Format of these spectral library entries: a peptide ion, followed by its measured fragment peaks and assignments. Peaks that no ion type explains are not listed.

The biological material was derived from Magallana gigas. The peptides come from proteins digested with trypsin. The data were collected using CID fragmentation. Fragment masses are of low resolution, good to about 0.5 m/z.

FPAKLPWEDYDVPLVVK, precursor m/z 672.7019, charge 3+
> 485.51  15 b8^2+
> 542.97  22 b9^2+
> 555.44  28 y5
> 556.44  8 y5 isotope
> 624.20  100 b10^2+
> 654.50  18 y6
> 655.51  6 y6 isotope
> 731.65  12 b12^2+
> 769.50  30 y7
> 770.47  14 y7 isotope
> 786.86  4 y13^2+
> 840.48  6 b7
> 841.46  4 b7 isotope
> 886.72  57 y15^2+
> 932.49  13 y8
> 933.52  7 y8 isotope
> 935.35  23 y16^2+ or b16^2+
> 969.50  6 b8
> 970.49  4 b8 isotope
> 1047.51  12 y9
> 1048.57  7 y9 isotope
> 1084.57  3 b9
Probability correct: 99%

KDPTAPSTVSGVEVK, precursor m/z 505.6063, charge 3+
> 246.29  10 y2
> 309.71  8 y6^2+
> 440.28  55 b9-18^2+
> 449.21  68 b9^2+
> 474.24  48 y4
> 492.82  86 b10^2+ or y10-18^2+
> 521.39  8 b11^2+
> 531.42  56 y5
> 618.37  100 y6
> 635.42  11 b13^2+
> 679.41  13 b7-18
> 717.58  14 y7
> 798.46  8 b8
Probability correct: 99%

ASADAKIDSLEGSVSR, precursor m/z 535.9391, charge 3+
> 262.19  14 y2
> 361.30  13 y3
> 416.34  8 b5
> 448.34  16 y4
> 486.81  16 b10^2+
> 505.39  100 y5
> 506.36  11 y5 isotope
> 542.30  12 b11-18^2+
> 551.46  39 b11^2+
> 579.92  11 b12^2+
> 614.34  8 b13-18^2+
> 616.45  13 y6-18
> 623.53  8 b13^2+
> 631.54  13 y12^2+
> 634.41  53 y6
> 663.93  10 b14-18^2+
> 672.98  8 b14^2+
> 680.07  10 y13-18^2+
> 689.11  24 y13^2+
> 715.40  14 y14-18^2+
> 724.52  52 y14^2+
> 859.45  10 b9
> 972.53  13 b10
Probability correct: 99%